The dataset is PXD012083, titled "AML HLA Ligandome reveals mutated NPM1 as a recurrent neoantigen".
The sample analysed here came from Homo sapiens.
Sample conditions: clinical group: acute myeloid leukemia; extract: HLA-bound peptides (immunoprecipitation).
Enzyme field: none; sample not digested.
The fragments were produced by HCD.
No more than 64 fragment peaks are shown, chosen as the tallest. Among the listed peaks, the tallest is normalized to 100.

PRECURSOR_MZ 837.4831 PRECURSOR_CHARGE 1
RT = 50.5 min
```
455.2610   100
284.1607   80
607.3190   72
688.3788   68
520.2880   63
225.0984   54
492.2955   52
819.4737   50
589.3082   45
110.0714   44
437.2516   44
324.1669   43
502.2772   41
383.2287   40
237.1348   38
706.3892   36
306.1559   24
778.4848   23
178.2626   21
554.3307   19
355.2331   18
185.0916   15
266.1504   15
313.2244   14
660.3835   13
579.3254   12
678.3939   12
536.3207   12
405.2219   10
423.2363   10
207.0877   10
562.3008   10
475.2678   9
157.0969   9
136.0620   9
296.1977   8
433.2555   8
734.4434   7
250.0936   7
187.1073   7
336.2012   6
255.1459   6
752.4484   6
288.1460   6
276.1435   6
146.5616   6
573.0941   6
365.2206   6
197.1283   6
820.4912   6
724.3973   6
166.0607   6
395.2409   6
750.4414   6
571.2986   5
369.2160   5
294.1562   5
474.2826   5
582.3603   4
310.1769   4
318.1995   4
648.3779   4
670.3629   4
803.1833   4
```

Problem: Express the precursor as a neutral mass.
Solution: 836.476 Da, obtained as 1 × (m/z − 1.00728).

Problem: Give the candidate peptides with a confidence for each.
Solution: SPVVHSVL (prob. 99%)

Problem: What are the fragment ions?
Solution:
318.1995,y3
455.2610,y4
554.3307,y5
185.0916,b2
284.1607,b3
383.2287,b4
520.2880,b5
607.3190,b6
706.3892,b7
437.2516,y4-H2O
536.3207,y5-H2O
365.2206,b4-H2O
502.2772,b5-H2O
589.3082,b6-H2O
688.3788,b7-H2O
157.0969,a2
355.2331,a4
492.2955,a5
579.3254,a6
678.3939,a7
819.4737,precursor-H2O
187.1073,internal SV
197.1283,internal PV
207.0877,internal HS-H2O
225.0984,internal HS
237.1348,internal VH
296.1977,internal PVV
306.1559,internal VHS-H2O
324.1669,internal VHS
336.2012,internal VVH
423.2363,internal VVHS
433.2555,internal PVVH
110.0714,immonium H

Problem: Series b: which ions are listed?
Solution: b2, b3, b4, b5, b6 and b7.

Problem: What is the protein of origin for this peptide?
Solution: Adhesion G-protein coupled receptor G5 (ADGRG5, Q8IZF4), residues 408 to 415.

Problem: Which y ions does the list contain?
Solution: y3, y4 and y5.

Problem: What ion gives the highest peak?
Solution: The peak at m/z 455.2610 belongs to y4, i.e. the last 4 residues (HSVL), charge 1+.